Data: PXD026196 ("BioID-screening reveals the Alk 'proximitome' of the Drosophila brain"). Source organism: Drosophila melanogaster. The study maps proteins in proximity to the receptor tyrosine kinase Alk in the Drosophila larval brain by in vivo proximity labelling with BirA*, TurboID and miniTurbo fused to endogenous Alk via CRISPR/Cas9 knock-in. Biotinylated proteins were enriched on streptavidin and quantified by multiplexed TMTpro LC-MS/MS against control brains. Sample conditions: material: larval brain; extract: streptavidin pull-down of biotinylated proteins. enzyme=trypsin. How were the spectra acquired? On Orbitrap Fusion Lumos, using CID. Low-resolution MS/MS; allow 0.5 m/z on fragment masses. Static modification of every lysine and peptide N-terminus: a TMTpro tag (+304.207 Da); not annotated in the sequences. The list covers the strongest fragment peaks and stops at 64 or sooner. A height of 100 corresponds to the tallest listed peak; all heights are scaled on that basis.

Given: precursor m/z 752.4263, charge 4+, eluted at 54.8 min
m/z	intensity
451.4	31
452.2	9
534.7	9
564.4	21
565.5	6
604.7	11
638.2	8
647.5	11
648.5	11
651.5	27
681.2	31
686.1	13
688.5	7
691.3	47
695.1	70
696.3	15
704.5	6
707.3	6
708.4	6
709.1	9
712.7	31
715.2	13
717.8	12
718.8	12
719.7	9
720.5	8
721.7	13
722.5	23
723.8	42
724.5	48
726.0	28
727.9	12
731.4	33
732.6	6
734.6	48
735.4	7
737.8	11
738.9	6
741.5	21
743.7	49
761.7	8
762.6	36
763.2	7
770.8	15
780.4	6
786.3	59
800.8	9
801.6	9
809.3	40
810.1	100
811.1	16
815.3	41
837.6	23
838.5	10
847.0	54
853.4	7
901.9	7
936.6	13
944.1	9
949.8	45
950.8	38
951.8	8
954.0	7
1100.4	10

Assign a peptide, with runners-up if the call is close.
KASATPSHPPTQQMVDASIK 99%

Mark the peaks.
451.4 = y1, 452.2 = y1 13C, 534.7 = b5^2+ or y7^2+, 564.4 = y2, 565.5 = y2 13C, 647.5 = y15^3+ or b13^3+, 651.5 = y3, 681.2 = y16^3+, 691.3 = b14^3+, 695.1 = b8^2+, 712.7 = y10^2+, 722.5 = y4, 743.7 = b9^2+, 761.7 = y11^2+, 762.6 = b16^3+, 786.3 = b17^3+, 810.1 = y12^2+, 815.3 = b18^3+, 837.6 = y5, 838.5 = y5 13C, 936.6 = y6, 1100.4 = y18^2+

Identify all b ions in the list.
b8, b9, b14, b16, b17 and b18.

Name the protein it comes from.
Histone H1 (His1, P02255), residues 39 to 58; it is shared, with other genes numbering 4.

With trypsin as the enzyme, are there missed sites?
1, on the C-terminal side of K1.

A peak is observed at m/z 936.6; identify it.
m/z 936.6 = y6; the last 6 residues (VDASIK), charge 1+.